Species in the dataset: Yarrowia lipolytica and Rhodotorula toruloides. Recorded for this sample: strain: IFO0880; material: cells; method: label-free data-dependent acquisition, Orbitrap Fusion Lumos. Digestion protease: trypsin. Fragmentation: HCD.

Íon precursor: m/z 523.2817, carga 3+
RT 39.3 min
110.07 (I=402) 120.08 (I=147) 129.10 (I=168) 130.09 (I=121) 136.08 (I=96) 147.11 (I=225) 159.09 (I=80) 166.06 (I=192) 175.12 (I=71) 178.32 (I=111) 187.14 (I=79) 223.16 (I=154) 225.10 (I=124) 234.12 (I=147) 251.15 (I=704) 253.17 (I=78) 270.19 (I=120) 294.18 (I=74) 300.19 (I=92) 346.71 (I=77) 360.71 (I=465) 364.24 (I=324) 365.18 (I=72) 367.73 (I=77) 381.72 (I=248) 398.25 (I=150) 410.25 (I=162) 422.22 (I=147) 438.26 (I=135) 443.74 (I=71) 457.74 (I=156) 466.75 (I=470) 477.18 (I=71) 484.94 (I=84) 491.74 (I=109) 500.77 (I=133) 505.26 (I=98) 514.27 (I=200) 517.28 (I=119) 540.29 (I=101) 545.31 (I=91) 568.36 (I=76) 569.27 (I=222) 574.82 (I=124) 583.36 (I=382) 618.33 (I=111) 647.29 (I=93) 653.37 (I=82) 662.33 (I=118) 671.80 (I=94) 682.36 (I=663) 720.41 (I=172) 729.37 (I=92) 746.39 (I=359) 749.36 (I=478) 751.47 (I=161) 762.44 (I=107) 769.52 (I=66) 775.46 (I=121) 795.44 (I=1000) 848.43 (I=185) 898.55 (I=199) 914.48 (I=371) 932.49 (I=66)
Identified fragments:
- 110.07: imm. H
- 129.10: y1-H2O
- 130.09: y1-NH3
- 147.11: y1
- 159.09: imm. W
- 360.71: b6^2
- 410.25: b7^2
- 484.94: y13^3
- 517.28: p-H2O^3
- 574.82: b11^2
- 583.36: b5
- 618.33: b12^2
- 662.33: y6
- 720.41: b6
- 749.36: y7
- 848.43: y8
Rank 1: DRVVLHVSGGQSWK
Certainty: 0.99
PTMs: none
Molecular formula: C69H110N22O20
Monoisotopic mass: 1566.8267 Da
Precursor mass error: -2.2 ppm
Intensity explained: 28%
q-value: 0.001